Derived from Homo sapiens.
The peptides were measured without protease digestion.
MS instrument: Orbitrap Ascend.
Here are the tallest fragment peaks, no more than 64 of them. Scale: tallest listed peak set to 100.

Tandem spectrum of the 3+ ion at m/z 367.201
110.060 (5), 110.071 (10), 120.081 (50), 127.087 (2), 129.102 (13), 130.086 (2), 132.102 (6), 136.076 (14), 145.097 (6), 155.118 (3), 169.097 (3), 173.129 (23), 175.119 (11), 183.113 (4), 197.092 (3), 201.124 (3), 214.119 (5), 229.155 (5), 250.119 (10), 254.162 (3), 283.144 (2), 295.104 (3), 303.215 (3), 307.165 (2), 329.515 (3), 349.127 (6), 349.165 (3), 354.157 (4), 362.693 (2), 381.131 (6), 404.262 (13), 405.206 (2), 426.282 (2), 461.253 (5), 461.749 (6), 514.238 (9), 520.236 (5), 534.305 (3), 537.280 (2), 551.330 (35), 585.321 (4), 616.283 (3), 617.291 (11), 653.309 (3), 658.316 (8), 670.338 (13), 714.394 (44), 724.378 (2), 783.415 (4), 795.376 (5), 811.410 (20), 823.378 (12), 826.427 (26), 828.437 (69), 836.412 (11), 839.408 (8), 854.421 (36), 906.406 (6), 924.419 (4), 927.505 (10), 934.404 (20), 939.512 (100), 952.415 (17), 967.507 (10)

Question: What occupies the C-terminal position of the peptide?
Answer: Arginine (R).

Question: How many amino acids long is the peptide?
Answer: The peptide has 9 residues.

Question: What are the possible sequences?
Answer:
* ATVNYFTKR	99%

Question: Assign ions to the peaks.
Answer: y6 at 828.437, immonium F at 120.081, y5 at 714.394, y4 at 551.330, y6-NH3 at 811.410, immonium Y at 136.076, y3 at 404.262, y1 at 175.119, y7 at 927.505, a2 at 145.097, y2 at 303.215, y4-NH3 at 534.305

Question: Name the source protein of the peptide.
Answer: Gamma-aminobutyric acid receptor subunit alpha-1 (GABRA1, P14867), residues 332 to 340; it is shared, with other genes numbering 3.

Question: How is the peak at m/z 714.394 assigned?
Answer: The peak at m/z 714.394 is the ion y5, which here means the last 5 residues (YFTKR), charge 1+.